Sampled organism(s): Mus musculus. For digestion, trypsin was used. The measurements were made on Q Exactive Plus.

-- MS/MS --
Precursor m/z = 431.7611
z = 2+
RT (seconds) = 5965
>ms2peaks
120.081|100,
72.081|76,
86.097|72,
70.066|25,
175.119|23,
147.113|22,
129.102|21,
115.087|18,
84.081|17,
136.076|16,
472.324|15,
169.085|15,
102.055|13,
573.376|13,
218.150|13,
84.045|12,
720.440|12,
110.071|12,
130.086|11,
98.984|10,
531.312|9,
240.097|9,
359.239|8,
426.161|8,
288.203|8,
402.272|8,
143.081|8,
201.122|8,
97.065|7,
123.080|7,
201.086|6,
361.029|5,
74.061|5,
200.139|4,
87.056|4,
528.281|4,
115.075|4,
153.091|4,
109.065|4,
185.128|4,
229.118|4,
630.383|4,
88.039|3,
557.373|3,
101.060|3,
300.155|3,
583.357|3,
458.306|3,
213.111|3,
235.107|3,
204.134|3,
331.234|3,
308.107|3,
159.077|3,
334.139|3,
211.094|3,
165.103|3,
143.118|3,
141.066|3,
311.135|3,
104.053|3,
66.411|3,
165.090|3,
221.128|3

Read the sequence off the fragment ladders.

A neutral mass of 861.508 Da follows from the precursor at m/z 431.7611 with charge 2+.

Here is the y series, read from the C-terminus and starting from water plus a proton (19.018):
y1 175.119: +156.101 = R
y2 288.203: +113.084 = L/I
y3 359.239: +71.036 = A
y4 472.324: +113.085 = L/I
y5 573.376: +101.052 = T
y6 720.440: +147.064 = F
Remaining mass between the last y ion and MH+: 142.07 = a mass that would fit A + A

The steps fix <142.07>FTLALR, where a mass stands for residues that they leave open. L = Leu or Ile.

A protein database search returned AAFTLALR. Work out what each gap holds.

Gap 142.07 -> AA (142.074)
The peptide's calculated mass is 861.507 Da.

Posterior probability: 99%
Fragment matches:
Imm-T: 74.061
Imm-L/I: 86.097
a2: 115.087
Imm-F: 120.081
b2: 143.081
y1: 175.119
y2: 288.203
y3: 359.239
y4: 472.324
y5: 573.376
y6: 720.440